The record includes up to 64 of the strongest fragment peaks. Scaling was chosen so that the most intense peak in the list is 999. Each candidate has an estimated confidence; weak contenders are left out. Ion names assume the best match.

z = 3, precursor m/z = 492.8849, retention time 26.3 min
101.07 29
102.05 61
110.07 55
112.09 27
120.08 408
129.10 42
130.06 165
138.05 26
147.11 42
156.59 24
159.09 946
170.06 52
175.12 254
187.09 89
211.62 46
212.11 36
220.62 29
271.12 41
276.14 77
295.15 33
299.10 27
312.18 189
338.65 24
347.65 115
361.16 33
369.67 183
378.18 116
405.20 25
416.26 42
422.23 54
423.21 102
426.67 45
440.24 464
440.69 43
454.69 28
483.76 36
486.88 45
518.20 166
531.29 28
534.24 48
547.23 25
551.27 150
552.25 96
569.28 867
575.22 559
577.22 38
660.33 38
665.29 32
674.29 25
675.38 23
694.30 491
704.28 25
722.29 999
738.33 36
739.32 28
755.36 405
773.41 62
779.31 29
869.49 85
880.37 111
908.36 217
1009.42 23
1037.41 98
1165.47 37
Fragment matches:
- 101.07: imm(Q)
- 102.05: imm(E)
- 110.07: imm(H)
- 112.09: imm(R-NH3)
- 120.08: imm(F)
- 156.59: y2++
- 159.09: imm(W)
- 175.12: y1+
- 212.11: y3-NH3++
- 220.62: y3++
- 271.12: b2-NH3+
- 276.14: y4-H2O++
- 295.15: y2-NH3+
- 312.18: y2+
- 369.67: y5-NH3++
- 378.18: y5++
- 422.23: y3-H2O+
- 423.21: y3-NH3+
- 440.24: y3+
- 454.69: b7++
- 486.88: precursor-H2O+++
- 518.20: b4+
- 547.23: a5+
- 551.27: y4-H2O+
- 552.25: y4-NH3+
- 569.28: y4+
- 575.22: b5+
- 694.30: a6+
- 704.28: b6-H2O+
- 722.29: b6+
- 738.33: y5-NH3+
- 755.36: y5+
- 880.37: a7+
- 908.36: b7+
- 1009.42: a8+
- 1037.41: b8+
- 1165.47: b9+
Call: MRDDGFWEQHR
Match probability: 99%
Molecular formula: C63H89N21O19S
Theoretical neutral mass: 1475.6364 Da
Mass error: -2.4 ppm
Share of listed intensity explained: 85%
Neutral mass: 1475.633 Da
Order taken from the database: M1-D4

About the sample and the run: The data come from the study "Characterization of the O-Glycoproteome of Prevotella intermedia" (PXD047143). Origin (species): Prevotella intermedia ATCC 25611 = DSM 20706. Cells lysed and fractionated; SDS-PAGE into 12 gel segments, in-gel trypsin digestion; Dionex UHPLC with Orbitrap Fusion Lumos, FAIMS, HCD/CID/ETD/EThcD. Sample details: strain: ATCC 25611. Enzyme: trypsin. Mass spectrometer: Orbitrap Fusion Lumos.